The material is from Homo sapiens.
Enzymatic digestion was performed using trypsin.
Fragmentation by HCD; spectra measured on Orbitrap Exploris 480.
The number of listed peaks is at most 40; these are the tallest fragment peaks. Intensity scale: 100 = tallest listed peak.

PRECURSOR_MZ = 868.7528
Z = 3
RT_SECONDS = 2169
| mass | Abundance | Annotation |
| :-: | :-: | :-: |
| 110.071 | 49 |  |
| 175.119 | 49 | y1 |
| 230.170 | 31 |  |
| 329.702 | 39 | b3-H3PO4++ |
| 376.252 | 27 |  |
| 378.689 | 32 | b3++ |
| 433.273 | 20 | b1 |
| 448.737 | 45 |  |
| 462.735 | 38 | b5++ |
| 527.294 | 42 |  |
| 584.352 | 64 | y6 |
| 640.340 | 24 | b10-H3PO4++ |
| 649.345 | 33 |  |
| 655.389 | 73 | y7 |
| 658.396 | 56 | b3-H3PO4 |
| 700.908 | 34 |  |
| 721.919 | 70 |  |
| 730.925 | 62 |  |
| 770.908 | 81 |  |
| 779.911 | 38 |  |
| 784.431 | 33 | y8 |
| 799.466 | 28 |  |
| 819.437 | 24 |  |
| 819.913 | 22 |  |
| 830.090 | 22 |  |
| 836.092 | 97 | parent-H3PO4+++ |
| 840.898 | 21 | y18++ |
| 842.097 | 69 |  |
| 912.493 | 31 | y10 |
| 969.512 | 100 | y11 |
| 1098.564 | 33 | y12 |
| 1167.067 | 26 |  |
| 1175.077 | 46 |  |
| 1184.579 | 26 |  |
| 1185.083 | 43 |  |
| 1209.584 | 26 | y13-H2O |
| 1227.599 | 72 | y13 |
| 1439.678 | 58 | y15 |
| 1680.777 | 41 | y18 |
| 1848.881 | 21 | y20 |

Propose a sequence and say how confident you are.
[+304.2071]-QRS[+79.9663]PAPGSPDEEGGAEAPAAGIR
Confidence: 99%

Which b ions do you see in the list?
b1, b3 and b5.